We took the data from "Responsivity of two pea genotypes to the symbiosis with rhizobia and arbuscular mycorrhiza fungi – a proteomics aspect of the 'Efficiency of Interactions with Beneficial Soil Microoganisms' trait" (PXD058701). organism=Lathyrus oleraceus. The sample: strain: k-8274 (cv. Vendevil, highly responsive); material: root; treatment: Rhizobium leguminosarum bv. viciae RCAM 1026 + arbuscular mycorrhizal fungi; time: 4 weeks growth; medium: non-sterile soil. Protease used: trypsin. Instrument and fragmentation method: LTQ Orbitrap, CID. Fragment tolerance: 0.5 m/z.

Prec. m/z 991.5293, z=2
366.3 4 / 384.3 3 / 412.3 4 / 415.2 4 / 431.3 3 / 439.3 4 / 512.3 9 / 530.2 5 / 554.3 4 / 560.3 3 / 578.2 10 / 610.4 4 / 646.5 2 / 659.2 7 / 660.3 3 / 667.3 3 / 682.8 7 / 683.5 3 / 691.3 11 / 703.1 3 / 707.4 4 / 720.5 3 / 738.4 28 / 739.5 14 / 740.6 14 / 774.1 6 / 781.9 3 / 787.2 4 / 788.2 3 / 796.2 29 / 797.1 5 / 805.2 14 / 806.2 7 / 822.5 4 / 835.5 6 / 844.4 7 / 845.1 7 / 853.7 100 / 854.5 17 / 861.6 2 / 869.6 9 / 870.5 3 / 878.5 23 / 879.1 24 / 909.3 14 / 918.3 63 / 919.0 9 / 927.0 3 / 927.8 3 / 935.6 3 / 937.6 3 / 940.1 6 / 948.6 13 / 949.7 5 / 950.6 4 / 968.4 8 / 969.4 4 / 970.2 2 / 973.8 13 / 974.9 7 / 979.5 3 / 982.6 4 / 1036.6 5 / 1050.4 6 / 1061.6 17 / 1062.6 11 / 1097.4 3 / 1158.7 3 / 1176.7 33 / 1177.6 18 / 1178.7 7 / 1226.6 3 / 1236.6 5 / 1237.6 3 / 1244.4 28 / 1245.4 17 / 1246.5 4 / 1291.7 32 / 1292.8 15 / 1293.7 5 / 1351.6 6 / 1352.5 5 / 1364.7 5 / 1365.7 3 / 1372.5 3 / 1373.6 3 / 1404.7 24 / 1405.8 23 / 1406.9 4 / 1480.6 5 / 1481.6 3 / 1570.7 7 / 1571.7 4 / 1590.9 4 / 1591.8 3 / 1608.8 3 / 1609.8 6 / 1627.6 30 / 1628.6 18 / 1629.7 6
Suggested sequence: LIKGPTKPLLDDLWDEE (99%)
Mods: none | Molecular formula: C91H144N20O29 | Precursor error: +1.6 ppm | Matched intensity: 63% | Protein: NADP-dependent oxidoreductase domain-containing protein (KIW84_053045, A0A9D4WP95) | Protein positions: 299-315 | Residues whose order the peaks leave open: P5-T6
Identified fragments:
- a4, 384.3
- b4, 412.3
- y4, 578.2
- b6, 610.4
- y5, 691.3
- b7-H2O, 720.5
- b7, 738.4
- b7 13C, 739.5
- b14²⁺, 796.2
- y6, 806.2
- b8, 835.5
- b15²⁺, 853.7
- y15²⁺, 878.5
- b16²⁺, 918.3
- b9, 948.6
- b9 13C, 949.7
- b10, 1061.6
- b10 13C, 1062.6
- b11-H2O, 1158.7
- b11, 1176.7
- b11 13C, 1177.6
- y10, 1244.4
- y10 13C, 1245.4
- b12, 1291.7
- b12 13C, 1292.8
- b13, 1404.7
- b13 13C, 1405.8
- y13, 1570.7
- y13 13C, 1571.7
- b14, 1590.9
- b14 13C, 1591.8
- y14-H2O, 1609.8
- y14, 1627.6
- y14 13C, 1628.6